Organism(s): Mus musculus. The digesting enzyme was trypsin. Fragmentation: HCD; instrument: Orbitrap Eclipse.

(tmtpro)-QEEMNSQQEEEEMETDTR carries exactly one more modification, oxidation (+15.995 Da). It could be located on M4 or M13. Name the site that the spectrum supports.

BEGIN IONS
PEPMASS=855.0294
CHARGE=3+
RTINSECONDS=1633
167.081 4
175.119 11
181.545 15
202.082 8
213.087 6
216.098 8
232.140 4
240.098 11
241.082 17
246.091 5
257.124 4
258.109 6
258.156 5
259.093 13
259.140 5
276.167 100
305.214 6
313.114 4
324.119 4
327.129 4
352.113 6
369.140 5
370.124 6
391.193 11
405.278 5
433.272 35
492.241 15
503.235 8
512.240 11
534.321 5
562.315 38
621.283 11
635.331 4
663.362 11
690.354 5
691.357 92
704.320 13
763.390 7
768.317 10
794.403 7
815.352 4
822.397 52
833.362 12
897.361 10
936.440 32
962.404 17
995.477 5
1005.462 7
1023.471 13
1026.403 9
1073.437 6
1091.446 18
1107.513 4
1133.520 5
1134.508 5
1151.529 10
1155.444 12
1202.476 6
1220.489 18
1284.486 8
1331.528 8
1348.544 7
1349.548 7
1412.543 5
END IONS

Ion(s) b4 at 822.397, b5 at 936.440 and b6 at 1023.471: match for M13, no match for M4. Position of the modification: M13. Written out: (tmtpro)-QEEMNSQQEEEEM(ox)ETDTR.

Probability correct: 0.99
Assigned peaks:
- 175.119: y1
- 276.167: y2
- 391.193: y3
- 492.241: y4
- 621.283: y5
- 768.317: y6
- 897.361: y7
- 1026.403: y8
- 1155.444: y9
- 1284.486: y10
- 1412.543: y11
- 433.272: b1
- 562.315: b2
- 691.357: b3
- 822.397: b4
- 936.440: b5
- 1023.471: b6
- 1151.529: b7
- 258.156: y2-H2O
- 259.140: y2-NH3
- 704.320: y6-CH4SO
- 833.362: y7-CH4SO
- 962.404: y8-CH4SO
- 1091.446: y9-CH4SO
- 1220.489: y10-CH4SO
- 1348.544: y11-CH4SO
- 1005.462: b6-H2O
- 1133.520: b7-H2O
- 1134.508: b7-NH3
- 405.278: a1
- 534.321: a2
- 663.362: a3
- 794.403: a4
- 995.477: a6
- 202.082: int NS
- 216.098: int SQ
- 240.098: int QE-H2O
- 241.082: int EE-H2O
- 246.091: int MN
- 257.124: int QQ
- 258.109: int QE
- 259.093: int EE
- 305.214: cleaved tag
- 1349.548: y11-CH4SO isotope